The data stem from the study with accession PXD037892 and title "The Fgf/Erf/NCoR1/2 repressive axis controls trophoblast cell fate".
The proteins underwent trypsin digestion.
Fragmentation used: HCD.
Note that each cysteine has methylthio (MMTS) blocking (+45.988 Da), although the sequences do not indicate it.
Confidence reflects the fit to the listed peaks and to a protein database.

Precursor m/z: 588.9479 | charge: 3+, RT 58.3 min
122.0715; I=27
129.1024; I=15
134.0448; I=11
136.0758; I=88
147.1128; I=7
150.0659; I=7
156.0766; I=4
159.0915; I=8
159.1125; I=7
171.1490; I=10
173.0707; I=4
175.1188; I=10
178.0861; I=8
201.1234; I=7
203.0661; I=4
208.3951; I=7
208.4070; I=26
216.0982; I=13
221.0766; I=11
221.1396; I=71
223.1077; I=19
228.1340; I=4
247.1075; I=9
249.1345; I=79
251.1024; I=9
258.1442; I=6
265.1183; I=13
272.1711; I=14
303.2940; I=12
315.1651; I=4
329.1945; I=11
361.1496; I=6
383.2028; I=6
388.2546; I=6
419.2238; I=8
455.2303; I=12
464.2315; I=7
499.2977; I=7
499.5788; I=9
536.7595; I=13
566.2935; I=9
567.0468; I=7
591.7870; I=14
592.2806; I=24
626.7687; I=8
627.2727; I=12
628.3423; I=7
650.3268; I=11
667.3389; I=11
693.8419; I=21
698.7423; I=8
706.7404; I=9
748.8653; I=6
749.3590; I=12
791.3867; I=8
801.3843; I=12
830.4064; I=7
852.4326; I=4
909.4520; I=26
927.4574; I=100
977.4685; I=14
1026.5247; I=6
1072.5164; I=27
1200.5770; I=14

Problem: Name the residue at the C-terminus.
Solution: Arginine (R)

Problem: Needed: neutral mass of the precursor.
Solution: Applying (m/z − 1.00728) × 3 yields 1763.822 Da.

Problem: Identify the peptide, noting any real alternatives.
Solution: YSQSVQYGSHENIPR (firm, 99%)

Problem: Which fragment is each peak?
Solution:
ion	m/z
y1	175.1188
y2	272.1711
y4	499.2977
y5	628.3423
y6++	383.2028
y7	852.4326
y8	909.4520
y8++	455.2303
y9	1072.5164
y9++	536.7595
y10	1200.5770
y11++	650.3268
y12++	693.8419
y14++	801.3843
b2	251.1024
y10-H2O++	591.7870
y10-NH3++	592.2806
y13-H2O++	748.8653
y13-NH3++	749.3590
b3-H2O	361.1496
a2	223.1077
internal-QSV	315.1651
immonium Y	136.0758

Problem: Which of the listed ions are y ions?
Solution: y1, y2, y4, y5, y6, y7, y8, y9, y10, y11, y12 and y14.